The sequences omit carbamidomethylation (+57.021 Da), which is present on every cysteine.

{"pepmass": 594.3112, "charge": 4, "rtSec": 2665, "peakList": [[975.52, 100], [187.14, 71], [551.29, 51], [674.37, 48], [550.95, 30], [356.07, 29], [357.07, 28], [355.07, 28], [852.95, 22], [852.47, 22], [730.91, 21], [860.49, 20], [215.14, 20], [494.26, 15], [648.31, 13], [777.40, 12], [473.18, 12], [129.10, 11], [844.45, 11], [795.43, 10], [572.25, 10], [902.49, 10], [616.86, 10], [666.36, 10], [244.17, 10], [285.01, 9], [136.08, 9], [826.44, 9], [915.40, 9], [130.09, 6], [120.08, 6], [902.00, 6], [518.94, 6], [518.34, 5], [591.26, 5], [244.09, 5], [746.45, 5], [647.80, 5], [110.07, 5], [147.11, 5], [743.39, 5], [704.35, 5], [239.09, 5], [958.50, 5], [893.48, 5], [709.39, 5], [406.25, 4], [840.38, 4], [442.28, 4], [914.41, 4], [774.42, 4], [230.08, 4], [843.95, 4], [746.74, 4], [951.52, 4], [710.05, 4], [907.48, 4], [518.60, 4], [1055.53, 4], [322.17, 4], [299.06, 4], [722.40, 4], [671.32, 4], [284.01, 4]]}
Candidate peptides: {"M[+15.9949]TSHVVNEIDNILRNKPYSK": 0.99}
PTMs: oxidation on M1
Elemental formula: C102H168N30O33S
Theoretical neutral mass: 2373.2111 Da
Precursor mass error: +1.9 ppm
Share of listed intensity explained: 28%
Identified fragments:
y1: 147.11
y4: 494.26
y10²⁺: 616.86
y11²⁺: 674.37
y12²⁺: 730.91
y13²⁺: 795.43
y14²⁺: 852.47
y15²⁺: 902.00
y16²⁺: 951.52
y18³⁺: 709.39
b4: 473.18
b5: 572.25
b6: 671.32
b8: 914.41
y1-H2O: 129.10
y1-NH3: 130.09
y12-NH3²⁺: 722.40
y14-NH3²⁺: 843.95
y15-NH3²⁺: 893.48
immonium H: 110.07
immonium Y: 136.08
y15²⁺+i: 902.49

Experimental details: In terms of species, the sample is from Homo sapiens. The digestion used trypsin. The data were collected using HCD fragmentation.